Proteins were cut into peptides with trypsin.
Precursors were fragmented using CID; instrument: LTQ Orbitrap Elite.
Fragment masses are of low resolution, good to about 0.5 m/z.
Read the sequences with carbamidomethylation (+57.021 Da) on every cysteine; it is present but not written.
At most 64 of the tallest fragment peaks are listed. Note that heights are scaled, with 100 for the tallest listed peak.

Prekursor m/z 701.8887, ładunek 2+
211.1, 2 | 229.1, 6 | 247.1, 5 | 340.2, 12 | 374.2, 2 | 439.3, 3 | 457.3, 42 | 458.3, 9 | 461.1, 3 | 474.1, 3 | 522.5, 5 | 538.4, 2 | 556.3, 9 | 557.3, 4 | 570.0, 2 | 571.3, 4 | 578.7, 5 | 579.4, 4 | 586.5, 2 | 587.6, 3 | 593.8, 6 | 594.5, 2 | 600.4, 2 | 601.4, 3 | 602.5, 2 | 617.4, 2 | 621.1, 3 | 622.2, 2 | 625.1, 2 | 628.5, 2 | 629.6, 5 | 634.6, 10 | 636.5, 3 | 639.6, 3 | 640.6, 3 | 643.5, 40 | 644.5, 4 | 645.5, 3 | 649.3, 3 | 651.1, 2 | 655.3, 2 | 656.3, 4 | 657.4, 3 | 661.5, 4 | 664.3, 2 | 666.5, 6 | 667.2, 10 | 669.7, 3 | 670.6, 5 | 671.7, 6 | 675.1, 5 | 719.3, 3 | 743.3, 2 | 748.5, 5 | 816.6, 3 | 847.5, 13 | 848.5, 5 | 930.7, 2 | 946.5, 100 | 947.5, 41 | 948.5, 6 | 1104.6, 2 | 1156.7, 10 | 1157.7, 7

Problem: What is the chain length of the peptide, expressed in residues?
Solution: 13 residues long.

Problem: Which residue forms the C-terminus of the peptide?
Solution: That is valine (V).

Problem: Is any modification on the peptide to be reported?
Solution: None to report.

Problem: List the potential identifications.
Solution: RIGGATYQVPIEV, probability 0.98

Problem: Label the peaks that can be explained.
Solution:
247.1 y2
457.3 y4
719.3 b7
946.5 b9
1156.7 b11
643.5 b12(2+)
229.1 y2-H2O
439.3 y4-H2O
667.2 y6-NH3
634.6 b12-H2O(2+)
556.3 y5 or b6
847.5 y7 or b8
458.3 y4 13C
947.5 b9 13C
1157.7 b11 13C